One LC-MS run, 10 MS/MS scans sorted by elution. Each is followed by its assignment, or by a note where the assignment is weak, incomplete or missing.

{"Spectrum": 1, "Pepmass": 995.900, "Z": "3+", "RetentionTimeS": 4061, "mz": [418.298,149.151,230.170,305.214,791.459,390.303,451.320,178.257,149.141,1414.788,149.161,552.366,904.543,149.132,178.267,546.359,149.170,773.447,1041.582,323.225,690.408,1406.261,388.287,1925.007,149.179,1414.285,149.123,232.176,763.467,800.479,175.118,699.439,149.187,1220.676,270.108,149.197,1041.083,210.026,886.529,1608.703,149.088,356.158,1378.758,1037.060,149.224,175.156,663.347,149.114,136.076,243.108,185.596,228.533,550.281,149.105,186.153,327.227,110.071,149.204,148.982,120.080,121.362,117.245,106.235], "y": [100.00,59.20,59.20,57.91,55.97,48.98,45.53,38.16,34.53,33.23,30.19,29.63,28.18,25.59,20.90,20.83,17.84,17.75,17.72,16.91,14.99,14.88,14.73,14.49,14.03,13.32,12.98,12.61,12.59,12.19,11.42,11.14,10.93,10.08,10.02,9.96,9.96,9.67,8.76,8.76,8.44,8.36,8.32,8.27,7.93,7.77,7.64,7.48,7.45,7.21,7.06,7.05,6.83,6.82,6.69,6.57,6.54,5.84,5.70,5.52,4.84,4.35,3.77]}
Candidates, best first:
1) (tmtpro)-IQGSTIPINQARPNYNLTFTK(tmtpro) at M+1 (low)
2) (tmtpro)-IQGSTIPIN(deam)QARPNYNLTFTK(tmtpro) (very low)
3) (tmtpro)-IQGSTIPINQARPNYN(deam)LTFTK(tmtpro) (very low)
4) (tmtpro)-IQGSTIPINQARPN(deam)YNLTFTK(tmtpro) (very low)
Deamidation and a 13C precursor both add about 1 Da.
Protein: Mitochondrial 10-formyltetrahydrofolate dehydrogenase (Aldh1l2, Q8K009); Residues: 561-581; Organism: Mus musculus
Peak assignments for the first candidate: y1 +K(tmtpro) at 451.320; y2 +T at 552.366; y3 +F at 699.439; y4 +T at 800.479; y15 2+ at 1041.083; b1 +(tmtpro)-I at 418.298; b2 +Q at 546.359; b4 +GS at 690.408; b5 +T at 791.459; b6 +I at 904.543; b5-H2O at 773.447; b6-H2O at 886.529; a1 at 390.303; a5 at 763.467; Imm-F at 120.080; Imm-Y at 136.076; cleaved tag at 305.214; y15 2+ isotope at 1041.582

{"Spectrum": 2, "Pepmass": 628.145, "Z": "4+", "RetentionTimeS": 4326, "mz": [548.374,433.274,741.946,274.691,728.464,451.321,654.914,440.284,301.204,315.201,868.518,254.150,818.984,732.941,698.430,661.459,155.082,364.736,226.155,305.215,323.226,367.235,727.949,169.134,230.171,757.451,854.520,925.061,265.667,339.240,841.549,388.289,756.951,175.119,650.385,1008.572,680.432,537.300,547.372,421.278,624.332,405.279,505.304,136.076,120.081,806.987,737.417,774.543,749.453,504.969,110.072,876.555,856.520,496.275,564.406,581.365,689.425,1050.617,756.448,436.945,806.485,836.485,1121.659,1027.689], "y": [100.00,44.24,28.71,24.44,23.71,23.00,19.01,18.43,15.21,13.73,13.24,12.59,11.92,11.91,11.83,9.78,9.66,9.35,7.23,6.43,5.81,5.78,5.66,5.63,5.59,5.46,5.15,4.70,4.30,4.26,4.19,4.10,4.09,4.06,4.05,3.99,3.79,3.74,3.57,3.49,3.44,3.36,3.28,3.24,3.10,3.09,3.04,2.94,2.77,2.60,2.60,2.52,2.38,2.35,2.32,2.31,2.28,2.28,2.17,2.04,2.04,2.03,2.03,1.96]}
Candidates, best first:
1) QAK(tmtpro)TLNSAANK(tmtpro)LIPK(tmtpro) (low)
Peak assignments: y1 +K(tmtpro) at 451.321; y2 +P at 548.374; y2 2+ at 274.691; y3 +I at 661.459; y4 +L at 774.543; b4 2+ at 367.235; b11 2+ at 868.518; b12 2+ +L at 925.061; int AANK(tmtpro) at 689.425; cleaved tag at 305.215

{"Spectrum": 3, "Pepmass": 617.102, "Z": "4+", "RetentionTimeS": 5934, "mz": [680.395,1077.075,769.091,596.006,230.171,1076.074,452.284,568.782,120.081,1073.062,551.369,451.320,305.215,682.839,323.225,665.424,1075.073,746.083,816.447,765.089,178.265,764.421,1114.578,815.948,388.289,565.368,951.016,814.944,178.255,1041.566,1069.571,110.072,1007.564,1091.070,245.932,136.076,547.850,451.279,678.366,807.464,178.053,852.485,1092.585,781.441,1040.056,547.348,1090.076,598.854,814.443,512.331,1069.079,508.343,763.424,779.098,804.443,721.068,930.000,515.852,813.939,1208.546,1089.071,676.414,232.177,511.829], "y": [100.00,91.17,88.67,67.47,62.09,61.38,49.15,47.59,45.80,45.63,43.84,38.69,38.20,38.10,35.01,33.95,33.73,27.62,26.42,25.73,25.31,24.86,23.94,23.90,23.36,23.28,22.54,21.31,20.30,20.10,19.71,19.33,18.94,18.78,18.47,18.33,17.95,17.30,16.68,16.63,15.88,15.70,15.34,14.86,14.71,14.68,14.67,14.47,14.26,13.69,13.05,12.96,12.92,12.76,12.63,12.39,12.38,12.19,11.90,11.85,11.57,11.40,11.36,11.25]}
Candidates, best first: no peptide assigned

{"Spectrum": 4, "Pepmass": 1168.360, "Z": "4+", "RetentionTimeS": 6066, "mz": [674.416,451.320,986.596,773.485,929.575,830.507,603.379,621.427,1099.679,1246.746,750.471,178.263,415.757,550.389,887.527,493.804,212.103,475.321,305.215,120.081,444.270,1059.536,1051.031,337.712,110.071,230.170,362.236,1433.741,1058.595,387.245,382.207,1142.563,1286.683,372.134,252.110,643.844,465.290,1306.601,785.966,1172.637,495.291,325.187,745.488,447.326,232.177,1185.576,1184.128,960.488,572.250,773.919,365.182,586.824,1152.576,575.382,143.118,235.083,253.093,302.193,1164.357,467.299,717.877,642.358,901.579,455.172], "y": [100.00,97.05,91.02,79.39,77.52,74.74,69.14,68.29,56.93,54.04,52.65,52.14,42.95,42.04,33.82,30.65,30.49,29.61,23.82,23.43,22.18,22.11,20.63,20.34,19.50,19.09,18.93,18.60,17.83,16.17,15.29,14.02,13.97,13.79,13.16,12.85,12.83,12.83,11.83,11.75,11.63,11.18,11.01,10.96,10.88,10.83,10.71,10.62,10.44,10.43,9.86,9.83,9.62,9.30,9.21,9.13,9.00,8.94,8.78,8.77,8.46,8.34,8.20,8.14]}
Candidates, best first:
1) (tmtpro)-GLQAVGVGIFPNLGLVNHDC(cam)WPNC(cam)TVIFNNGNHEAVK(tmtpro) at M+1 (medium)
2) (tmtpro)-GLQAVGVGIFPNLGLVN(deam)HDC(cam)WPNC(cam)TVIFNNGNHEAVK(tmtpro) (very low)
Deamidation and a 13C precursor both add about 1 Da.
Protein: Histone-lysine N-methyltransferase Smyd1 (Smyd1, P97443); Residues: 189-225; Organism: Mus musculus
Peak assignments for the first candidate: y1 +K(tmtpro) at 451.320; y2 +V at 550.389; y3 +A at 621.427; y4 +E at 750.471; y5 +H at 887.527; y5 2+ at 444.270; y7 +GN at 1058.595; y8 +N at 1172.637; y8 2+ at 586.824; y9 +N at 1286.683; y9 2+ at 643.844; y10 +F at 1433.741; y11 2+ +I at 773.919; y16 2+ at 1059.536; y17 2+ +W at 1152.576; b1 +(tmtpro)-G at 362.236; b2 +L at 475.321; b3 +Q at 603.379; b4 +A at 674.416; b5 +V at 773.485; b6 +G at 830.507; b7 +V at 929.575; b8 +G at 986.596; b9 +I at 1099.679; b10 +F at 1246.746; y16-NH3 2+ at 1051.031; a2 at 447.326; a3 at 575.382; a5 at 745.488; a7 at 901.579; int PN at 212.103; int NH at 252.110; int HD at 253.093; int PNL at 325.187; int PNC(cam) at 372.134; int PNLG at 382.207; int PNLGL at 495.291; int PNC(cam)TV at 572.250; Imm-H at 110.071; Imm-F at 120.081; cleaved tag at 305.215

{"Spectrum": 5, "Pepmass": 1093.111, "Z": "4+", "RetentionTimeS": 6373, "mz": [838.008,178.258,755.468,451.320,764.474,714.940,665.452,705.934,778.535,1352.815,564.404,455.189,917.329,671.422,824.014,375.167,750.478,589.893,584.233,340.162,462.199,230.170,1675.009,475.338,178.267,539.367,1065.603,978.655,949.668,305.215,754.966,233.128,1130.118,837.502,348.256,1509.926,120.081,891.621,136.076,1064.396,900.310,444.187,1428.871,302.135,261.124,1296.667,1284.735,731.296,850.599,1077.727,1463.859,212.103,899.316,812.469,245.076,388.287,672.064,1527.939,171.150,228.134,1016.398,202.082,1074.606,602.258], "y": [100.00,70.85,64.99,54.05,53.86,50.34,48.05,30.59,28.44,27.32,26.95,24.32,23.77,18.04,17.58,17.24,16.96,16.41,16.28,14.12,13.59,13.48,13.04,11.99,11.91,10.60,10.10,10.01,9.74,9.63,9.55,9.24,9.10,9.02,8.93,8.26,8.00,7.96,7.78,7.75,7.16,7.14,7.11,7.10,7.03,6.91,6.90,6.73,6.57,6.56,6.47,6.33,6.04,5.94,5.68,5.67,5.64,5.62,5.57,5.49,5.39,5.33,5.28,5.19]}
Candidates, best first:
1) (tmtpro)-K(tmtpro)LVQTYSVFPN(deam)QDEMSDVVVQPYNSLLTLK(tmtpro) (low)
2) (tmtpro)-K(tmtpro)LVQTYSVFPNQDEMSDVVVQPYNSLLTLK(tmtpro) at M+1 (very low)
3) (tmtpro)-K(tmtpro)LVQTYSVFPNQ(deam)DEMSDVVVQPYNSLLTLK(tmtpro) (very low)
Deamidation and a 13C precursor both add about 1 Da.
Peak assignments for the first candidate: y1 +K(tmtpro) at 451.320; y2 +L at 564.404; y3 +T at 665.452; y4 +L at 778.535; y5 +L at 891.621; y6 +S at 978.655; y9 +PYN at 1352.815; b2 +(tmtpro)-K(tmtpro)L at 850.599; b3 +V at 949.668; b3 2+ at 475.338; b4 +Q at 1077.727; b4 2+ at 539.367; b5 2+ +T at 589.893; b6 2+ +Y at 671.422; b7 +S at 1428.871; b7 2+ at 714.940; b8 +V at 1527.939; b8 2+ at 764.474; b9 +F at 1675.009; b9 2+ at 838.008; b14 2+ at 1130.118; b17 2+ +MSD at 1296.667; b7-H2O 2+ at 705.934; b8-H2O at 1509.926; b8-H2O 2+ at 755.468; int NS at 202.082; int VQ at 228.134; int PY-CO at 233.128; int DE at 245.076; int PY at 261.124; int SDV at 302.135; int PYN at 375.167; int PYNS at 462.199; Imm-F at 120.081; Imm-Y at 136.076; cleaved tag at 305.215

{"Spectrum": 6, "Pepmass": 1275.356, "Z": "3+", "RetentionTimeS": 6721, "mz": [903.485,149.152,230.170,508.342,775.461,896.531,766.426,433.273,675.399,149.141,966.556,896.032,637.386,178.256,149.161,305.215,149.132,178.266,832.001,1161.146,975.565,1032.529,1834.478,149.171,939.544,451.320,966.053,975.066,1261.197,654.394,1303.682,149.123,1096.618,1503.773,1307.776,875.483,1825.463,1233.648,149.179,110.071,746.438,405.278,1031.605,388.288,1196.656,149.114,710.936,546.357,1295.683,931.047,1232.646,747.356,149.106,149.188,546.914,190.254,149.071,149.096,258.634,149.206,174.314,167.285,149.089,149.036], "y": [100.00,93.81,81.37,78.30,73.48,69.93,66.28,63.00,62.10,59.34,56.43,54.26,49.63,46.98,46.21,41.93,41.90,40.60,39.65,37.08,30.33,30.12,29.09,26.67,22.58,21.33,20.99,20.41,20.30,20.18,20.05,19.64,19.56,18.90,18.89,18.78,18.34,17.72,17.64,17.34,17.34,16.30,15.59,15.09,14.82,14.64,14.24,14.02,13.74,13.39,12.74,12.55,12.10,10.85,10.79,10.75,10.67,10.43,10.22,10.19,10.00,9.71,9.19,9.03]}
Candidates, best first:
1) (tmtpro)-QLEAEK(tmtpro)LELQSALEEAEASLEHEEGK(tmtpro) at M+1 (high)
Chemical formula: C147[13C]21H275N35[15N]6O58; Protein: Myosin-7 (Myh7, Q91Z83); Residues: 1532-1557; Organism: Mus musculus
Peak assignments: y1 +K(tmtpro) at 451.320; y2 +G at 508.342; y3 +E at 637.386; y4 +E at 766.426; y5 +H at 903.485; y6 +E at 1032.529; y8 +SL at 1232.646; y9 +A at 1303.682; y11 +AE at 1503.773; b1 +(tmtpro)-Q at 433.273; b2 +L at 546.357; b3 +E at 675.399; b4 +A at 746.438; b5 +E at 875.483; b6 +K(tmtpro) at 1307.776; b6 2+ at 654.394; b7 2+ +L at 710.936; b8 2+ +E at 775.461; b9 2+ +L at 832.001; b10 2+ +Q at 896.032; b11 2+ +S at 939.544; b12 2+ +A at 975.066; b13 2+ +L at 1031.605; b12-H2O 2+ at 966.053; b12-NH3 2+ at 966.556; a1 at 405.278; Imm-H at 110.071; cleaved tag at 305.215; b10 2+ isotope at 896.531; b12 2+ isotope at 975.565; y8 isotope at 1233.648

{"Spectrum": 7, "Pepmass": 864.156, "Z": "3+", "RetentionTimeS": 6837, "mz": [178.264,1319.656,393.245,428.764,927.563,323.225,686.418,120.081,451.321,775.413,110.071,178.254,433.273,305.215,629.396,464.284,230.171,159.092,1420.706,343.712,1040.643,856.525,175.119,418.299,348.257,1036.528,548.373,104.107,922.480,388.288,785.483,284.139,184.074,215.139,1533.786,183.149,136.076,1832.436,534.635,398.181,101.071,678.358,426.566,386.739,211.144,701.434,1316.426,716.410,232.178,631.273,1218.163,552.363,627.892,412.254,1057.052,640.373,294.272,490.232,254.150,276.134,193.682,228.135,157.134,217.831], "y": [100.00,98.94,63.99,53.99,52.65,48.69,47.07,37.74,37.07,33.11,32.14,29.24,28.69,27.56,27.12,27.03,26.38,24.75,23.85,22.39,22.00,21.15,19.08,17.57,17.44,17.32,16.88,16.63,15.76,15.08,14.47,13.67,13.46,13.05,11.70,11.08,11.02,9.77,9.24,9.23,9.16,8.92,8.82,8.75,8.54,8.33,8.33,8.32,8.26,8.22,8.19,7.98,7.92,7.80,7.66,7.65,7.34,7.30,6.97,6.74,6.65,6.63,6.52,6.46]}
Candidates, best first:
1) (tmtpro)-QPVGVAAIITPW(ox)NFPSAMITR at M+1 (medium)
2) (tmtpro)-QPVGVAAIITP(ox)WNFPSAMITR at M+1 (very low)
Same sequence; the site is what is uncertain.
Protein: Succinate-semialdehyde dehydrogenase, mitochondrial (Aldh5a1, Q8BWF0); Residues: 181-201; Organism: Mus musculus
Peak assignments for the first candidate: y1 +R at 175.119; y6 at 678.358; y7 +P at 775.413; y8 +F at 922.480; y9 +N at 1036.528; b1 +(tmtpro)-Q at 433.273; b3 +PV at 629.396; b4 +G at 686.418; b5 +V at 785.483; b6 +A at 856.525; b7 +A at 927.563; b8 +I at 1040.643; int GVA at 228.135; int PVG at 254.150; Imm-Q at 101.071; Imm-F at 120.081; Imm-W at 159.092; cleaved tag at 305.215

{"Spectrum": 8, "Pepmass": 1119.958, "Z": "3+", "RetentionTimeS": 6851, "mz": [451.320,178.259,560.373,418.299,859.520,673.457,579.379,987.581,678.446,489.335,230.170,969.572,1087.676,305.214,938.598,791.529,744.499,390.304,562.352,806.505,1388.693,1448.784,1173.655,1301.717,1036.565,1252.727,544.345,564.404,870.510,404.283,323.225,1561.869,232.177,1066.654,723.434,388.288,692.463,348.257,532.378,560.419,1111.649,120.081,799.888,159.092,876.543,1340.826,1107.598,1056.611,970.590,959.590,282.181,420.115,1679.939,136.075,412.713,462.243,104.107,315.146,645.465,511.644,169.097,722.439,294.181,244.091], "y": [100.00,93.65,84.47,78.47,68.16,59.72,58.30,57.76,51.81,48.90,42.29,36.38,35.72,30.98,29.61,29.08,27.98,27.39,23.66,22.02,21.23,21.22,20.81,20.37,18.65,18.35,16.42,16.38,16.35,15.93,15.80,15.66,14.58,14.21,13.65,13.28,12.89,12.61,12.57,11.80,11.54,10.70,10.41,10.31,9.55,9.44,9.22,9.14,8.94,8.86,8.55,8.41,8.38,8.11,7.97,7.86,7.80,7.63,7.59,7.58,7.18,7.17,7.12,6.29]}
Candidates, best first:
1) (tmtpro)-VVGYFVSGC(cam)DPTIM(ox)GIGPVPAINGALK(tmtpro) at M+1 (medium)
2) (tmtpro)-VVGYFVSGC(cam)DP(ox)TIMGIGPVPAINGALK(tmtpro) at M+1 (very low)
Same sequence; the site is what is uncertain.
Protein: 3-ketoacyl-CoA thiolase, mitochondrial (Acaa2, Q8BWT1); Residues: 279-305; Organism: Mus musculus
Peak assignments for the first candidate: y1 +K(tmtpro) at 451.320; y2 +L at 564.404; y4 +GA at 692.463; y5 +N at 806.505; y8 +PAI at 1087.676; y8 2+ at 544.345; y11 +GPV at 1340.826; b1 +(tmtpro)-V at 404.283; b3 +VG at 560.373; b4 +Y at 723.434; b5 +F at 870.510; b6 +V at 969.572; b7 +S at 1056.611; b10 +GC(cam)D at 1388.693; a3 at 532.378; int PAI at 282.181; int PVP at 294.181; Imm-F at 120.081; Imm-Y at 136.075; cleaved tag at 305.214

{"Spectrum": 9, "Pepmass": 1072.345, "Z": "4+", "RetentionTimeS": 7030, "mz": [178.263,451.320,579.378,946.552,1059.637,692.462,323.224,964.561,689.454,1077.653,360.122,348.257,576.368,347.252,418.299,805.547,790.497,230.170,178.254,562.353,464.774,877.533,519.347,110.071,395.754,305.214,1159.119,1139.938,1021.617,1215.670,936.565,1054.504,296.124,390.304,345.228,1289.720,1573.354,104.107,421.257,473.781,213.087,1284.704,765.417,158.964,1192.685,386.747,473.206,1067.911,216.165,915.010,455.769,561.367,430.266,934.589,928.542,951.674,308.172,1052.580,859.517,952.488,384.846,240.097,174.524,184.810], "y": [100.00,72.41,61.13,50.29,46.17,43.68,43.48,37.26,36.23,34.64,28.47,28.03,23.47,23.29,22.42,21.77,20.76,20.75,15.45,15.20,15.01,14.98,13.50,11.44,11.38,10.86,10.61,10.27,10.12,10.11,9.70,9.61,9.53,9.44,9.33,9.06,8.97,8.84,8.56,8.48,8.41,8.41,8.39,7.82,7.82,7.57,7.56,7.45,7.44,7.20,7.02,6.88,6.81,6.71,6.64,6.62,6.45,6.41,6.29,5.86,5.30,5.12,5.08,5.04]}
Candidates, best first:
1) (tmtpro)-LTGLTSSIPDMILGHLFSQEELSGNSELIQK(tmtpro)YR at M+1 (medium)
Peak assignments: b1 +(tmtpro)-L at 418.299; b2 +T at 519.347; b3 +G at 576.368; b4 +L at 689.454; b5 +T at 790.497; b6 +S at 877.533; b7 +S at 964.561; b8 +I at 1077.653; b10 +PD at 1289.720; b6-H2O at 859.517; b7-H2O at 946.552; b8-H2O at 1059.637; a1 at 390.304; a7 at 936.565; int LGH at 308.172; int ILGH at 421.257; Imm-H at 110.071; cleaved tag at 305.214

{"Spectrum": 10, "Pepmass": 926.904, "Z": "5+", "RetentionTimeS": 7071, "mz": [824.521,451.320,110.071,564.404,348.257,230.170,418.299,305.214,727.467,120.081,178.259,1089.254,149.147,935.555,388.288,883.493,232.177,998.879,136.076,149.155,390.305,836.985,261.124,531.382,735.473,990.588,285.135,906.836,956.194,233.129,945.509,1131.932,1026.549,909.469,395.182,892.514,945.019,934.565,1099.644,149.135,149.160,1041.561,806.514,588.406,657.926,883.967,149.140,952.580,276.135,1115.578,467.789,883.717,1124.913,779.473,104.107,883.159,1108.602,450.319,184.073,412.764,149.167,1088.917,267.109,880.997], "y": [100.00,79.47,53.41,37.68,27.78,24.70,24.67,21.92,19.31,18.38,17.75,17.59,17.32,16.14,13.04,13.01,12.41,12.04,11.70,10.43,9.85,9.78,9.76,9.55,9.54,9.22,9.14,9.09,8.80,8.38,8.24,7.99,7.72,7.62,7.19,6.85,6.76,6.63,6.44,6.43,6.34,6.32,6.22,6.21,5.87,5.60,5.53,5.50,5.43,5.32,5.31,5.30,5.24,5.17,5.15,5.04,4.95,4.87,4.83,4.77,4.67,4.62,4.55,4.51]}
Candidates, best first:
1) (tmtpro)-LLGFFK(tmtpro)NEDSEYYK(tmtpro)AFQEAAEHFQPYIK(tmtpro) at M+1 (high)
Chemical formula: C194[13C]28H326N40[15N]8O58; Protein: Calsequestrin-2 (Casq2, O09161); Residues: 167-194; Organism: Mus musculus
Peak assignments: y1 +K(tmtpro) at 451.320; y2 +I at 564.404; y3 +Y at 727.467; y4 +P at 824.521; y4 2+ at 412.764; y5 +Q at 952.580; y6 +F at 1099.644; b1 +(tmtpro)-L at 418.299; b2 +L at 531.382; b3 +G at 588.406; b4 +F at 735.473; b6 2+ +FK(tmtpro) at 657.926; b8 2+ +NE at 779.473; b9 2+ +D at 836.985; b11 2+ +SE at 945.019; b12 2+ +Y at 1026.549; b14 3+ +YK(tmtpro) at 883.159; b15 3+ +A at 906.836; b18 3+ +FQE at 1041.561; b20 3+ +AA at 1088.917; b21 3+ +E at 1131.932; y4-H2O at 806.514; y5-NH3 at 935.555; a1 at 390.305; int PY-CO at 233.129; int PY at 261.124; int EH at 267.109; int FQ at 276.135; int HF at 285.135; Imm-H at 110.071; Imm-F at 120.081; Imm-Y at 136.076; cleaved tag at 305.214; b14 3+ isotope at 883.493; b20 3+ isotope at 1089.254

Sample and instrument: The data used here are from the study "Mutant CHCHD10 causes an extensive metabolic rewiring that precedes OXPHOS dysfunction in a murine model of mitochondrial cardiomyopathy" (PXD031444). The sample derives from Mus musculus. Conditions of this sample: material: heart. The protein sample was treated with trypsin for digestion. MS2 spectra: HCD, acquired on Orbitrap Fusion Lumos.